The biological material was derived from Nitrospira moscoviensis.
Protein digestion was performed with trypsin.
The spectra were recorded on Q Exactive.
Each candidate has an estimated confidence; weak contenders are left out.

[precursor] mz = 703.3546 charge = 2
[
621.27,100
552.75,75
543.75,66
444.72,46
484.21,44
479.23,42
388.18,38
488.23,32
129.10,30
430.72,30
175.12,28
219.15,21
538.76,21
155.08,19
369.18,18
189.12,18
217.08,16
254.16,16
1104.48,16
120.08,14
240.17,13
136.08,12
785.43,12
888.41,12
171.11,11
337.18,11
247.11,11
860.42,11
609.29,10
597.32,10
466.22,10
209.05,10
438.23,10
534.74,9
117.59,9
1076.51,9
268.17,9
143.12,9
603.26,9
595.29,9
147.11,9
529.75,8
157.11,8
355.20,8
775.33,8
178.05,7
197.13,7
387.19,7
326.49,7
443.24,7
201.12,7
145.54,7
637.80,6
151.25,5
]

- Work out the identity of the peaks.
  [(189.12, "y2"), (785.43, "y8"), (254.16, "b2"), (369.18, "b3"), (484.21, "b4"), (621.27, "b5"), (388.18, "b7++"), (444.72, "b8++"), (488.23, "b9++"), (552.75, "b10++"), (609.29, "b11++"), (637.80, "b12++"), (171.11, "y2-H2O"), (603.26, "b5-H2O"), (479.23, "b9-H2O++"), (543.75, "b10-H2O++"), (155.08, "internal PG"), (201.12, "internal LS"), (217.08, "internal SE"), (268.17, "internal PGL"), (355.20, "internal PGLS"), (387.19, "internal GLSE"), (597.32, "internal PGLSEL")]

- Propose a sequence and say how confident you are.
    RPDDHPGLSELGL, probability 0.99

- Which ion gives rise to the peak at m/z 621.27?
  The ion at m/z 621.27 is b5, corresponding to the first 5 residues (RPDDH), charge 1+.

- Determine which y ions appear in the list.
  y2 and y8.

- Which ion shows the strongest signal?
  The peak at m/z 621.27 is the ion b5, which here means the first 5 residues (RPDDH), charge 1+.

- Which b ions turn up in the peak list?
  b2, b3, b4, b5, b7, b8, b9, b10, b11 and b12.